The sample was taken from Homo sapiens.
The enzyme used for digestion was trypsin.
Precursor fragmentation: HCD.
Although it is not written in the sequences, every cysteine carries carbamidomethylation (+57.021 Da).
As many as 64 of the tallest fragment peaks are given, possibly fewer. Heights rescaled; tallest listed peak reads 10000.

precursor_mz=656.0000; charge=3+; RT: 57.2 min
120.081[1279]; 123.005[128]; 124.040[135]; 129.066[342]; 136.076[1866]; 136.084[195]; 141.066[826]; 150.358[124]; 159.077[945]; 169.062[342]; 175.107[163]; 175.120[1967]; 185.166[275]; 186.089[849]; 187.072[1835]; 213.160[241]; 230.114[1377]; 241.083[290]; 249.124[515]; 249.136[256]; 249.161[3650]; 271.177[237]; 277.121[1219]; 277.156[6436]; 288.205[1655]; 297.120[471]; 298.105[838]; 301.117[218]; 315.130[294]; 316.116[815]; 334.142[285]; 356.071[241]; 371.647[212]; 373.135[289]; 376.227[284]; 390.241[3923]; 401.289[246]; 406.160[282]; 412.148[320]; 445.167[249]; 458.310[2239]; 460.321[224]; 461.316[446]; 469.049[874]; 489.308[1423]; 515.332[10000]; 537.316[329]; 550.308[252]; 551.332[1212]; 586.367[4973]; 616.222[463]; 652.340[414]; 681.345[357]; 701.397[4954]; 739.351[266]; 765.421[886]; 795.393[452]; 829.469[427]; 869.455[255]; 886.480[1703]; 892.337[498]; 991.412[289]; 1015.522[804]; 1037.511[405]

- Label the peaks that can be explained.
  120.081 → immonium F
129.066 → internal-AG
136.076 → immonium Y
159.077 → internal-EG-CO
169.062 → internal-EG-H2O
175.120 → y(1)
185.166 → internal-IV-CO
186.089 → internal-GQ
187.072 → internal-EG
213.160 → internal-IV
249.124 → internal-FE-CO
249.161 → a(2)
271.177 → y(2)-NH3
277.121 → internal-FE
277.156 → b(2)
288.205 → y(2)
297.120 → internal-EGQ-H2O
298.105 → internal-EGE-H2O
301.117 → internal-GQD
315.130 → internal-EGQ
316.116 → internal-EGE
334.142 → internal-FEG
373.135 → internal-GEEG
376.227 → internal-YIV
390.241 → b(3)
401.289 → y(3)
458.310 → y(4)
461.316 → a(4)
489.308 → b(4)
515.332 → y(5)
586.367 → y(6)
701.397 → y(7)
739.351 → y(14)++
765.421 → b(6)
869.455 → y(9)-NH3
886.480 → y(9)
1015.522 → y(10)

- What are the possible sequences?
  1) LYIVFEGEEGQDAGGLLR 0.90

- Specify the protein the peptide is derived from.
  E3 ubiquitin-protein ligase HUWE1 (HUWE1, Q7Z6Z7), residues 4046 to 4063.

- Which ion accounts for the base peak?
  Ion y(5) is the peak at m/z 515.332: the last 5 residues (GGLLR), charge 1+.

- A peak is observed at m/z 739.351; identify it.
  At m/z 739.351: y(14)++, corresponding to the last 14 residues (FEGEEGQDAGGLLR), charge 2+.

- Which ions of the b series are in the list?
  b2, b3, b4 and b6.